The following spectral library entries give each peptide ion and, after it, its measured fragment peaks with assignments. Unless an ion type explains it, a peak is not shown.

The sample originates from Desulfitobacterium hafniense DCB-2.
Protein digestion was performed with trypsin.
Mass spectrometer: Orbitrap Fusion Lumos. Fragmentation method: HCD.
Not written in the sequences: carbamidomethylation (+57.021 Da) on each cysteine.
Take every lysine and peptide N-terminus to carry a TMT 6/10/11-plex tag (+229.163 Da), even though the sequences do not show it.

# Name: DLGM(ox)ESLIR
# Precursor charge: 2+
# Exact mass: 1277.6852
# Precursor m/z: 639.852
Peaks
(158.0929,4) y1-NH3,
(175.1195,30) y1,
(230.1709,15) tag ion,
(271.1774,8) y2-NH3,
(288.2039,3) y2,
(317.2035,7) a1,
(345.1985,20) b1,
(401.2887,3) y3,
(430.2881,8) a2,
(458.2832,7) b2,
(488.3206,14) y4,
(515.3047,13) b3,
(598.3420,9) b4-CH4SO,
(607.8527,100) parent-CH4SO 2+,
(617.3636,6) y5,
(727.3845,16) b5-CH4SO,
(757.4220,9) y7-CH4SO,
(814.4166,23) b6-CH4SO,
(870.5063,28) y8-CH4SO,
(878.4142,5) b6,
(927.5005,12) b7-CH4SO
Match probability: 0.99